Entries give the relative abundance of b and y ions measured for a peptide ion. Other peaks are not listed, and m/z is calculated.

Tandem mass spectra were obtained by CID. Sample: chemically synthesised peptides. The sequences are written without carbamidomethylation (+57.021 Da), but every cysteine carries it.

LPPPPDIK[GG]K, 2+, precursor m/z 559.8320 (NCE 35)
[211.14, 12] <b2>; [308.20, 3] <b3>; [357.71, 2] <y5^2>; [389.25, 2] <y2>; [406.24, 8] <y6^2>
[454.76, 100] <y7^2>; [486.78, 1] <b8^2>; [502.33, 17] <y3>; [503.29, 62] <y8^2>; [617.36, 3] <y4>
[714.41, 4] <y5>; [811.47, 10] <y6>; [908.52, 56] <y7>; [972.55, 2] <b8>

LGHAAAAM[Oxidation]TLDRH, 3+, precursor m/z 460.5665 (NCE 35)
[156.08, 36] <y1>; [270.65, 18] <y4^2>; [296.66, 5] <b7^2>; [308.17, 41] <b3>; [312.18, 36] <y2>
[321.17, 23] <y5^2>; [370.18, 18] <b8^2>; [379.21, 27] <b4>; [394.69, 41] <y6^2>; [420.71, 23] <b9^2>
[427.20, 100] <y3>; [430.21, 23] <y7^2>; [450.25, 73] <b5>; [477.25, 5] <b10^2>; [501.25, 41] <y9^2>
[521.28, 18] <b6>; [534.76, 9] <b11^2>; [536.76, 95] <y10^2>; [540.29, 55] <y4>; [592.32, 50] <b7>
[605.29, 50] <y11^2>; [612.81, 36] <b12^2>; [633.80, 36] <y12^2>; [641.34, 91] <y5>; [739.36, 14] <b8>
[840.40, 9] <b9>

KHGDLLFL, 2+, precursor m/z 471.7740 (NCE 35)
[266.16, 4] <b2>; [276.15, 2] <b5^2>; [279.17, 37] <y2>; [323.18, 2] <b3>; [332.69, 3] <b6^2>
[392.25, 54] <y3>; [406.23, 100] <b7^2>; [407.73, 2] <y7^2>; [438.21, 3] <b4>; [505.34, 1] <y4>
[551.29, 5] <b5>; [664.38, 48] <b6>; [677.39, 3] <y6>; [811.45, 22] <b7>; [814.45, 1] <y7>

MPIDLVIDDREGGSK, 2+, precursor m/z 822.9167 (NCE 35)
[291.17, 1] <y3>; [342.18, 16] <b3>; [348.19, 9] <y4>; [457.21, 26] <b4>; [477.23, 6] <y5>
[488.74, 2] <y9^2>; [538.27, 27] <y10^2>; [570.30, 18] <b5>; [584.81, 2] <b10^2>; [594.81, 21] <y11^2>
[633.33, 57] <y6>; [652.33, 24] <y12^2>; [669.36, 27] <b6>; [677.84, 2] <b12^2>; [706.35, 3] <b13^2>
[708.87, 27] <y13^2>; [748.36, 89] <y7>; [749.86, 29] <b14^2>; [757.40, 78] <y14^2>; [782.45, 16] <b7>
[863.39, 56] <y8>; [897.48, 29] <b8>; [976.47, 100] <y9>; [1012.50, 28] <b9>; [1075.54, 59] <y10>
[1168.60, 9] <b10>; [1188.62, 36] <y11>; [1297.65, 14] <b11>; [1303.65, 30] <y12>; [1354.67, 4] <b12>
[1411.69, 5] <b13>; [1416.73, 11] <y13>; [1498.72, 8] <b14>; [1513.79, 3] <y14>